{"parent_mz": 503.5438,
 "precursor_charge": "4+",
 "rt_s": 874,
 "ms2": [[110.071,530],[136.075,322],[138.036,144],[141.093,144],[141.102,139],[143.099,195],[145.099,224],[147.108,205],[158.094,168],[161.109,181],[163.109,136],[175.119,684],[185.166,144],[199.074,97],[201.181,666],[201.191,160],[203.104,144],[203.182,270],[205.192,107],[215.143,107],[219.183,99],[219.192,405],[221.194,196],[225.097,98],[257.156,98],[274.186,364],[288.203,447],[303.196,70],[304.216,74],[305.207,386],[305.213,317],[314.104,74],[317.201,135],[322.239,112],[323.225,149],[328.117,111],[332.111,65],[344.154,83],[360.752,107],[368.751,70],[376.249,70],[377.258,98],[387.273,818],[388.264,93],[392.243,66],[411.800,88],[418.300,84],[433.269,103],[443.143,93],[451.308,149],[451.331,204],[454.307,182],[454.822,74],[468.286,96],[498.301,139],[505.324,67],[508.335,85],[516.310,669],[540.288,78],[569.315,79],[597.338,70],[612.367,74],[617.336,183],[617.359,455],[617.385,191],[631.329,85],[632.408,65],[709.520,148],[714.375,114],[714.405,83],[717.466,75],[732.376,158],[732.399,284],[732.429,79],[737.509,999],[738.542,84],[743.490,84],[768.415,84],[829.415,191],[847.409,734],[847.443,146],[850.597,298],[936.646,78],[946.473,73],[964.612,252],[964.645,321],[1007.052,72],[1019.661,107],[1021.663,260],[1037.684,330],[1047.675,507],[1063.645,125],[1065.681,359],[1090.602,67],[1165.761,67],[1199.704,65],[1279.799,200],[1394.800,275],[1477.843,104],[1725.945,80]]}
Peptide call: [iTRAQ8plex]-K[iTRAQ8plex]LGGTVDDTELVR - 99%
Chemical formula: C73[13C]14H151N23[15N]2O28
Calculated mass: 2010.1571 Da
Mass error: -5.5 ppm
Explained intensity: 45%
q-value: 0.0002
Protein match: T-complex protein 1 subunit delta (Ahy_B03g062418, A0A444ZUB2)
Position in protein: 207-219
Identified fragments: 175.119 -> y1, 274.186 -> y2, 387.273 -> y3, 516.310 -> y4, 617.359 -> y5, 732.399 -> y6, 847.409 -> y7, 946.473 -> y8, 737.509 -> b1, 850.597 -> b2, 454.307 -> b3^2+, 964.645 -> b4, 1065.681 -> b5, 1279.799 -> b7, 1394.800 -> b8, 158.094 -> y1-17, 257.156 -> y2-17, 498.301 -> y4-18, 714.375 -> y6-18, 829.415 -> y7-18, 1047.675 -> b5-18, 1477.843 -> b9-18, 709.520 -> a1, 936.646 -> a4, 1037.684 -> a5, 305.213 -> intact tag

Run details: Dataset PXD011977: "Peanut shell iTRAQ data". Species sampled: Arachis hypogaea. Sample details: run type: fraction series; material: shell; extract: high-pH reversed-phase peptide fraction; itraq channels: mixed treatment conditions. Protein digestion was performed with trypsin. The peptides were measured on TripleTOF 5600.